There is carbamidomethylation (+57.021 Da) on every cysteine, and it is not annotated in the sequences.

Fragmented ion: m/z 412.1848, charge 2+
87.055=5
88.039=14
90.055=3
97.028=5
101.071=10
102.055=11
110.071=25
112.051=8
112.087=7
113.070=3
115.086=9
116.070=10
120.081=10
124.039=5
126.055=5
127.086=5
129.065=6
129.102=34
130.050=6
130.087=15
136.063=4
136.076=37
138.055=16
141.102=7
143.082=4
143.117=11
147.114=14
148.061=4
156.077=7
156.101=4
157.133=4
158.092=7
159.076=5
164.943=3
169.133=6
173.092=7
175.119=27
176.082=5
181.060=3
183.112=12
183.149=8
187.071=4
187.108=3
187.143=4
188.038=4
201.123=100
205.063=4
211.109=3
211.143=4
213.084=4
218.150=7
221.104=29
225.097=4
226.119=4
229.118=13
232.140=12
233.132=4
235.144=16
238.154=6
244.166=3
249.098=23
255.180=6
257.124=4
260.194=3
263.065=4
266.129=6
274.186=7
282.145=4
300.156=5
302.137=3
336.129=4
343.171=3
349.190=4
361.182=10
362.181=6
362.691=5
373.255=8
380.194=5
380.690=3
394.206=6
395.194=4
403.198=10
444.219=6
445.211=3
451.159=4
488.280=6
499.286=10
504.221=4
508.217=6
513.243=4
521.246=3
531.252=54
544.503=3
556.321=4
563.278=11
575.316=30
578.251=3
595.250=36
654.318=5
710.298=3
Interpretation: DLSM(ox)EGR, 98%
Formula: C31H54N10O14S; Calculated monoisotopic mass: 822.3542 Da; Precursor mass error: +1.1 ppm; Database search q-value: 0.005; Precursor neutral mass: 822.355 Da; Residues the ladder does not order: D1-L2
Annotation: {"a1": 88.039, "Imm-E": 102.055, "Imm-R-NH3": 112.087, "y1-NH3": 158.092, "y1": 175.119, "a2": 201.123, "b2-H2O": 211.109, "b2": 229.118, "y2": 232.140, "y3-H2O": 343.171, "y3": 361.182, "y4-CH4SO": 444.219, "y4": 508.217, "y5-CH4SO": 531.252, "y5": 595.250}

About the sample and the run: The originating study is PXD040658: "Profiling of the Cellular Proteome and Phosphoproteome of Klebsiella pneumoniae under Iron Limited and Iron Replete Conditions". Source organism: Escherichia coli. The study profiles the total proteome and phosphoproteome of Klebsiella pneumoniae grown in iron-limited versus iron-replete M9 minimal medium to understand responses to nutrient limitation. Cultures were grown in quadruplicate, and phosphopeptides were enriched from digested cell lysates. Cells lysed in SDS with sonication, reduced, alkylated, acetone precipitated, trypsin/LysC digested; TiO2 phosphopeptide enrichment, STAGE tip cleanup; Evosep One, 15 cm PepSep column, 44-min gradient, Orbitrap Exploris 240 HCD, label-free quantification. Protease used: trypsin. Instrument: Orbitrap Exploris 240 (fragmentation by HCD).